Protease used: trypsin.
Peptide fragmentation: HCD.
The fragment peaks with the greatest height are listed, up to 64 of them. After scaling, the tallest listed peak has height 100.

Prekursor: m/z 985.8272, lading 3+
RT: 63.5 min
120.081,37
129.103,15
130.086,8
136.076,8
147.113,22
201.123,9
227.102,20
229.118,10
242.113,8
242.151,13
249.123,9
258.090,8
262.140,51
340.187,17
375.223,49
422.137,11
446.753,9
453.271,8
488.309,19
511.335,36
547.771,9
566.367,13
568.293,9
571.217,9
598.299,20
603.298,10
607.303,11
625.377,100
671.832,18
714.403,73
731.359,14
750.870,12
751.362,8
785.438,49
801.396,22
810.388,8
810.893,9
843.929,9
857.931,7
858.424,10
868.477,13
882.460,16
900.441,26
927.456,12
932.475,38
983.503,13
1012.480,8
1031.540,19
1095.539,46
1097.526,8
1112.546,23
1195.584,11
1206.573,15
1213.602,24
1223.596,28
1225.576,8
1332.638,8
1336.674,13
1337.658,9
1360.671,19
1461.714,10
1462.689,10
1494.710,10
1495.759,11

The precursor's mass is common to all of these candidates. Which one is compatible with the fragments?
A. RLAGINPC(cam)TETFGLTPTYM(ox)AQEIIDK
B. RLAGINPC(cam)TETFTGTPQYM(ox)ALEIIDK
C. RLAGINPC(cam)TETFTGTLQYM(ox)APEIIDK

Result: C, RLAGINPC(cam)TETFTGTLQYM(ox)APEIIDK. Ion types: b and y; matched: 12 for A, 16 for B and 21 for C.

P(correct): 99%
Peaks accounted for:
- imm F, 120.081
- y(1)-H2O+, 129.103
- y(1)-NH3+, 130.086
- imm Y, 136.076
- y(1)+, 147.113
- int ID-CO, 201.123
- int PE, 227.102
- int ID, 229.118
- int LQ, 242.151
- int TF, 249.123
- int PC(cam), 258.090
- y(2)+, 262.140
- int PEI, 340.187
- y(3)+, 375.223
- int PEII, 453.271
- y(4)+, 488.309
- b(5)+, 511.335
- b(10)-H2O++, 547.771
- int PEIID, 568.293
- b(11)-H2O++, 598.299
- y(10)-H2O++, 603.298
- b(11)++, 607.303
- b(6)+, 625.377
- b(12)-H2O++, 671.832
- y(6)+, 714.403
- b(13)++, 731.359
- b(14)-H2O++, 750.870
- b(14)-NH3++, 751.362
- y(7)+, 785.438
- b(15)-H2O++, 801.396
- b(15)++, 810.388
- b(15)++ M+1, 810.893
- b(16)-H2O++, 857.931
- b(16)-NH3++, 858.424
- y(8)-CH4SO+, 868.477
- b(8)+, 882.460
- y(8)+, 932.475
- b(9)+, 983.503
- y(9)-CH4SO+, 1031.540
- y(9)+, 1095.539
- b(10)+, 1112.546
- b(11)-H2O+, 1195.584
- y(10)-NH3+, 1206.573
- b(11)+, 1213.602
- y(10)+, 1223.596
- b(22)-H2O++, 1225.576
- y(11)+, 1336.674
- b(12)+, 1360.671
- b(13)+, 1461.714